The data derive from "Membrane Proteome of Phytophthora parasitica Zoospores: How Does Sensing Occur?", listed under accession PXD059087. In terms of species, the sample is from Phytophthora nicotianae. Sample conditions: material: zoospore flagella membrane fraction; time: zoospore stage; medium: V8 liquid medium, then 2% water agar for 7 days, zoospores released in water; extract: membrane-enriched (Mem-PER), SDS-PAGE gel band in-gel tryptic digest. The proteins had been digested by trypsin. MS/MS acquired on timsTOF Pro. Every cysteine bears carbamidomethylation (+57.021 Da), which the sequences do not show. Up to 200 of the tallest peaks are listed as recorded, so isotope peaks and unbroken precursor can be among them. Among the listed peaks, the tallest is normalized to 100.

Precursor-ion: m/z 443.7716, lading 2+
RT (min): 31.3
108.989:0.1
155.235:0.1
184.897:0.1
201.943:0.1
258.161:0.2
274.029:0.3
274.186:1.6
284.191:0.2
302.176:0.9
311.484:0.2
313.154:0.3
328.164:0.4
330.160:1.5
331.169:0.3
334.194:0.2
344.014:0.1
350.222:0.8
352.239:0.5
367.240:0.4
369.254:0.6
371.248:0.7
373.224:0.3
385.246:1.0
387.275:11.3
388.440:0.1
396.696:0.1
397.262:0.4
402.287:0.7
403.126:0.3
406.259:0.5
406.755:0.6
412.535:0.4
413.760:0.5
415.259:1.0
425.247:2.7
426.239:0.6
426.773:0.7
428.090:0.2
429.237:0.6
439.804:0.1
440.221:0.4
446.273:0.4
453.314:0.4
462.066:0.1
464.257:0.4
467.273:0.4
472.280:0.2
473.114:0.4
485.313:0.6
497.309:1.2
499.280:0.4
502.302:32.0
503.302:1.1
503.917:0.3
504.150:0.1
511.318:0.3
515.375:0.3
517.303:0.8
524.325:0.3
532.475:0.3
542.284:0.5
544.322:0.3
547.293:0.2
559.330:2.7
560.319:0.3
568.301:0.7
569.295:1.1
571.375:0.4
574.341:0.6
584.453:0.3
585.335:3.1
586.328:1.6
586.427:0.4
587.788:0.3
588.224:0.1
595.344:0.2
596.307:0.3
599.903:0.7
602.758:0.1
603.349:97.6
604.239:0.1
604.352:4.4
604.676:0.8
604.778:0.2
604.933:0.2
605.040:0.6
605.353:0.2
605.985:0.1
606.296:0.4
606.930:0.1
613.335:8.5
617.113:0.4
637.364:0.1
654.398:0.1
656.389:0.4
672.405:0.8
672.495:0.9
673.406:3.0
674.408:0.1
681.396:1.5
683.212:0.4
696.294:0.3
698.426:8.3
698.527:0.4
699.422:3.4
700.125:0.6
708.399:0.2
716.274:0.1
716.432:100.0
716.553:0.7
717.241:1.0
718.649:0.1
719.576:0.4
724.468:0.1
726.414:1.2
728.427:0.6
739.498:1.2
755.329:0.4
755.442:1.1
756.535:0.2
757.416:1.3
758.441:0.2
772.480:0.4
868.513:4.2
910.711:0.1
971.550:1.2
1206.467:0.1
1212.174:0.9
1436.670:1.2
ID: GLLTDLVR 99%
Modifications: none | Elemental formula: C39H71N11O12 | Calculated monoisotopic mass: 885.5284 Da | Error: +0.3 ppm | Explained intensity: 79% | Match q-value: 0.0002
What each peak is: y2 +VR at 274.186 | y3 +L at 387.275 | y4 +D at 502.302 | y5 +T at 603.349 | y5^2+ at 302.176 | y6 +L at 716.432 | y7^2+ +L at 415.259 | b4 at 385.246 | y5-H2O at 585.335 | y5-NH3 at 586.328 | y6-H2O at 698.426 | y7-H2O^2+ at 406.259 | y7-NH3^2+ at 406.755 | b4-H2O at 367.240 | b6-H2O at 595.344 | TDLV internal at 429.237 | y4 isotope at 503.302 | y5 isotope at 604.352